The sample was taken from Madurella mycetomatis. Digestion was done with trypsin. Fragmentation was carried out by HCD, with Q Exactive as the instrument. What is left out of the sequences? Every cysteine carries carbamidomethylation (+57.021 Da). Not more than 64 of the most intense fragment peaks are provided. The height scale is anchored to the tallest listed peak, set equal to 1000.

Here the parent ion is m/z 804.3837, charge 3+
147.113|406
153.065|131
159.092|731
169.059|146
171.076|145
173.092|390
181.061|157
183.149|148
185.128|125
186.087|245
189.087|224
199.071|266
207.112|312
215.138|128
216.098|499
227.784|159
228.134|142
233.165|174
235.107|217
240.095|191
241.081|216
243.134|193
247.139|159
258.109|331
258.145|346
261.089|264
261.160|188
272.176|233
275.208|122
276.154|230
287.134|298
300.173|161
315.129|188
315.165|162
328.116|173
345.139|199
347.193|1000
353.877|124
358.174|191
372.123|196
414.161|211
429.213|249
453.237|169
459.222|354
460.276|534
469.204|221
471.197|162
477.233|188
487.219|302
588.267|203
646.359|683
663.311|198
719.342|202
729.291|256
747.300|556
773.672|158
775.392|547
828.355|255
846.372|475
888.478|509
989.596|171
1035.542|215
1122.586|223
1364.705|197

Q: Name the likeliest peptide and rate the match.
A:
1) ATGQEMEVVSQESFLEWIAEK | 99%

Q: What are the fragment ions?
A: 147.11 [y1] | 159.09 [immonium W] | 173.09 [b2] | 185.13 [int IA] | 186.09 [int GQ] | 207.11 [int SF-CO] | 215.14 [int LE-CO] | 216.10 [int SQ] | 233.17 [int FL-CO] | 235.11 [int SF] | 243.13 [int LE] | 258.11 [int QE] | 258.15 [y2-H2O] | 261.09 [int EM] | 261.16 [int FL] | 272.18 [int WI-CO] | 276.15 [y2] | 287.13 [int TGQ] | 300.17 [int WI] | 315.13 [int GQE] | 315.17 [y5-NH3++] | 345.14 [int SQE] | 347.19 [y3] | 358.17 [b4] | 429.21 [int LEW] | 459.22 [a5] | 460.28 [y4] | 469.20 [b5-H2O] | 477.23 [int ESFL] | 487.22 [b5] | 646.36 [y5] | 729.29 [b7-H2O] | 747.30 [b7] | 775.39 [y6] | 828.36 [b8-H2O] | 846.37 [b8] | 888.48 [y7] | 1035.54 [y8] | 1122.59 [y9]

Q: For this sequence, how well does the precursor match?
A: By calculation the m/z is 804.3860, which means an error of -2.9 ppm.

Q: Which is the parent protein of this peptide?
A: Eukaryotic peptide chain release factor subunit 1 (MMYC01_202455, A0A175WAE8), residues 362 to 382.